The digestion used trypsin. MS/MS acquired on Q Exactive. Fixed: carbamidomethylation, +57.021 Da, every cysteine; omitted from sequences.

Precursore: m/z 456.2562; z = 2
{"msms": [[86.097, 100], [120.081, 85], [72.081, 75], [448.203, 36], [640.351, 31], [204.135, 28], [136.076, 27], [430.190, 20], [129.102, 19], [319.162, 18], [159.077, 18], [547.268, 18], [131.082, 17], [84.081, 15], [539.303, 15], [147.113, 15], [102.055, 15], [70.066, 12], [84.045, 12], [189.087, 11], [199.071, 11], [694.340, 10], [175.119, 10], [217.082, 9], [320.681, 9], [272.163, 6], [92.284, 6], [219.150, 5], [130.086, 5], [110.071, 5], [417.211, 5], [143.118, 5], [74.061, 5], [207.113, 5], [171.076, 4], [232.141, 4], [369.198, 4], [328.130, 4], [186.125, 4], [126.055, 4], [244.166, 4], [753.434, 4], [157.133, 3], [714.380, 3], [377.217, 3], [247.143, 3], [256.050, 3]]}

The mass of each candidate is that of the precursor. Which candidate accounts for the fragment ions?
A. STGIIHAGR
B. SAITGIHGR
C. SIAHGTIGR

B: SAITGIHGR. For the b and y ions, the match counts are 4 for A, 10 for B and 6 for C.

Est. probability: 99%
Fragment matches: 74.061 -> immonium T | 86.097 -> immonium L/I | 110.071 -> immonium H | 131.082 -> a2 | 159.077 -> b2 | 175.119 -> y1 | 232.141 -> y2 | 244.166 -> a3 | 272.163 -> b3 | 320.681 -> y6++ | 369.198 -> y3 | 377.217 -> y7++ | 539.303 -> y5 | 640.351 -> y6 | 753.434 -> y7